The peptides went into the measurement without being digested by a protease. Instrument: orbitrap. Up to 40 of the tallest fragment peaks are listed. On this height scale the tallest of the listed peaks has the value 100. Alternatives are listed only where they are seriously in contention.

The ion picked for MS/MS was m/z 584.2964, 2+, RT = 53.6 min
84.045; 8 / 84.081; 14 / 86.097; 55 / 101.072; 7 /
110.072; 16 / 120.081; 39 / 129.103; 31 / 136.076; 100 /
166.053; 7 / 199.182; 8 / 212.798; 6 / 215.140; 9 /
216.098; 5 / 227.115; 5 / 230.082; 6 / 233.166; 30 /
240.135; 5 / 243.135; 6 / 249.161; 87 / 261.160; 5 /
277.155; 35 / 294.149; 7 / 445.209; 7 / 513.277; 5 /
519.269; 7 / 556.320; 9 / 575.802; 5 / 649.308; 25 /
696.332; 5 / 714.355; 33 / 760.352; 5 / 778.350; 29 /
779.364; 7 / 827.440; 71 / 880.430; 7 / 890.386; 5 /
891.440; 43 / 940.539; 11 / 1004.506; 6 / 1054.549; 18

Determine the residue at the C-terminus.
V, valine.

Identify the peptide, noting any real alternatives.
* YLLENNRM[+15.9949]V	99%

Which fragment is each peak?
136.076 = imm(Y), 249.161 = a2, 827.440 = y7-CH4SO, 86.097 = imm(L/I), 891.440 = y7, 277.155 = b2, 714.355 = y6-CH4SO, 778.350 = y6, 649.308 = y5, 215.140 = int. LE-CO, 84.045 = imm(E-H2O), 243.135 = int. LE, 1004.506 = y8, 760.352 = y6-H2O

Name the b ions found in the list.
b2.

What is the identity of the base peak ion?
The m/z 136.076 peak is imm(Y), meaning the immonium ion of tyrosine.